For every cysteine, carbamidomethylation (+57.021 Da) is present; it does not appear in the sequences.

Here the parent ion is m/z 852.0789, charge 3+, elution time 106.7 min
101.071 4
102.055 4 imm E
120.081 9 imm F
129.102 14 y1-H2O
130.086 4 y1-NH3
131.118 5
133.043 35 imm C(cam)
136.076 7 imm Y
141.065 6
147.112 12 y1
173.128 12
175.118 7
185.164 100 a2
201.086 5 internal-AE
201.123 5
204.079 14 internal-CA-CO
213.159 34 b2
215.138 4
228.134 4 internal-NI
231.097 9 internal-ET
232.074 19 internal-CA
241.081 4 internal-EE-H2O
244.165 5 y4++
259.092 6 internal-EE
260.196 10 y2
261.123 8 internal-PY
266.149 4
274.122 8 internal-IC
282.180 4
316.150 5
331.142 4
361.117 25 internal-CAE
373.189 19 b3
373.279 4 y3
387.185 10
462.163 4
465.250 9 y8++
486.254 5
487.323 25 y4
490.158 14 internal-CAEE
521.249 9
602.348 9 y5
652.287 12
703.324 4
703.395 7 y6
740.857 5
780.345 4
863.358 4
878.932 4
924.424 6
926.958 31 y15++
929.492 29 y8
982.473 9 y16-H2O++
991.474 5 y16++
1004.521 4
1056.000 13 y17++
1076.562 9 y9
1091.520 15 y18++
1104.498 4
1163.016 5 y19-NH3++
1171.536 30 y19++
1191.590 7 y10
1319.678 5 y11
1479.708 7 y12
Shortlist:
1. VICAEEPYICKDFPETN[Deamidated]NILK (fairly high, 95%)
Molecular formula: C113H176N26O37S2
Calculated mass: 2553.2131 Da
Precursor mass error: +0.7 ppm
Bond coverage: 16 of 20

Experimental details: The sample is from Homo sapiens. Sample conditions: method: strong cation exchange fractionation; extract: strong cation exchange peptide fraction; fraction: SCX fraction 4. Digestion protease: trypsin. Dissociation method: HCD.